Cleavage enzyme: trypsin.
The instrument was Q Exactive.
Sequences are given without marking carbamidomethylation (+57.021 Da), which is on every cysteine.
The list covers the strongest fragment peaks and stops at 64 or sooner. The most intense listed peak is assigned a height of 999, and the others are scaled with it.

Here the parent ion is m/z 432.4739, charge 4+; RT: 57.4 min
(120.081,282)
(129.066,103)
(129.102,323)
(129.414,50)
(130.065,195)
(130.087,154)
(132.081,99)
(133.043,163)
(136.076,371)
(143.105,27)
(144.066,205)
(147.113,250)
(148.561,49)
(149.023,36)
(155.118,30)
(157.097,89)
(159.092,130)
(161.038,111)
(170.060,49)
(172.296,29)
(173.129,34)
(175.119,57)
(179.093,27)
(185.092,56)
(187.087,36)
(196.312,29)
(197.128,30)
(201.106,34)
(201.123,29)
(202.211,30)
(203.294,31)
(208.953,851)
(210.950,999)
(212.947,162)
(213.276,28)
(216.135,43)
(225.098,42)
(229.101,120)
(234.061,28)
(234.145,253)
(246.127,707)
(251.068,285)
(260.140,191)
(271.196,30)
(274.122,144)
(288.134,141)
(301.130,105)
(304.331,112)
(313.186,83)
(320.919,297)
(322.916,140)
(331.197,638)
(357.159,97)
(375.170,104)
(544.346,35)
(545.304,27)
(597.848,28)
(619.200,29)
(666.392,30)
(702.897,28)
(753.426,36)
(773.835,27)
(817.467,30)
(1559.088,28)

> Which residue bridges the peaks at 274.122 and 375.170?
The match is threonine (T): gap 101.048, residue mass 101.048.

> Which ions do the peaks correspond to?
147.113 y1 +K | 234.145 y2 +S | 331.197 y3 +P | 666.392 y6 +HVV | 753.426 y7 +S | 274.122 b2 +CI | 375.170 b3 +T | 129.102 y1-H2O | 130.087 y1-NH3 | 216.135 y2-H2O | 313.186 y3-H2O | 157.097 y3-H2O²⁺ | 357.159 b3-H2O | 133.043 a1 | 246.127 a2 | 136.076 Imm-Y | 159.092 Imm-W

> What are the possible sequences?
CITWIYHSHVVPSK
How sure: almost certain, 99%
Lower-ranked matches: -

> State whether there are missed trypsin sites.
No missed cleavages.

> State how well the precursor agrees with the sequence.
The m/z calculates to 432.4738, so the error is +0.2 ppm.

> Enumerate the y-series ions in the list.
y1, y2, y3, y6 and y7.